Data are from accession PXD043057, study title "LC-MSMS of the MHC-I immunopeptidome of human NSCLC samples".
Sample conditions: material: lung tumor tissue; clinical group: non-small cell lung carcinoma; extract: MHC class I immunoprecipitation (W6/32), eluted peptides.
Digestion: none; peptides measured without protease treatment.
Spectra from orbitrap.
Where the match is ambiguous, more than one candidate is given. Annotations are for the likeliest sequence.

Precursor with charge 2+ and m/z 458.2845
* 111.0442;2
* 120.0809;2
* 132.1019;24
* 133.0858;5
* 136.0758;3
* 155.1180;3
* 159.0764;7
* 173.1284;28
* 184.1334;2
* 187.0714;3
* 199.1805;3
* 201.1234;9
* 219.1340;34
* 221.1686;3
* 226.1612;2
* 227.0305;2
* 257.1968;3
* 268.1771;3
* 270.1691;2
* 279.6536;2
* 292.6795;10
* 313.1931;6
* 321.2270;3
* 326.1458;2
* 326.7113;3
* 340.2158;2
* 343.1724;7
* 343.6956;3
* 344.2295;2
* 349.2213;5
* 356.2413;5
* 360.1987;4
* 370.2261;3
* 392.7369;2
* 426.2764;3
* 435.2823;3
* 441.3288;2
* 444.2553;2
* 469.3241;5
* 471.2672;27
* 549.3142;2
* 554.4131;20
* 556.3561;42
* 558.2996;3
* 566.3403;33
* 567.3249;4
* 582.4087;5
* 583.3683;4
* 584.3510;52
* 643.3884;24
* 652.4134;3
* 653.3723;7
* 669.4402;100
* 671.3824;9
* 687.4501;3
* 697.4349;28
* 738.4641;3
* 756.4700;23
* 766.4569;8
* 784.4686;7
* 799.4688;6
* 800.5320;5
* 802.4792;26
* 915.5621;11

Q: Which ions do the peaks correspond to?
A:
669.4402 → a(6)
584.3510 → b(5)
556.3561 → a(5)
219.1340 → y(2)
566.3403 → b(5)-H2O
697.4349 → b(6)
471.2672 → b(4)
132.1019 → y(1)
756.4700 → a(7)
915.5621 → prec
292.6795 → b(5)^2+
201.1234 → y(2)-H2O
766.4569 → b(7)-H2O
159.0764 → a(2)
343.1724 → b(3)
784.4686 → b(7)
349.2213 → b(6)^2+
800.5320 → y(7)
356.2413 → internal ARK
469.3241 → internal ARKL
567.3249 → b(5)-NH3
187.0714 → b(2)
392.7369 → b(7)^2+
340.2158 → b(6)-H2O^2+
326.1458 → b(3)-NH3

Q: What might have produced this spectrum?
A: DARKLISI, confident

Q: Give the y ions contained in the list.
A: y1, y2 and y7.

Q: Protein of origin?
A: TBC1 domain family member 2B (TBC1D2B, Q9UPU7), residues 897 to 904.

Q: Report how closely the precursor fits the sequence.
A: m/z (calc) = 458.2847; error = -0.5 ppm.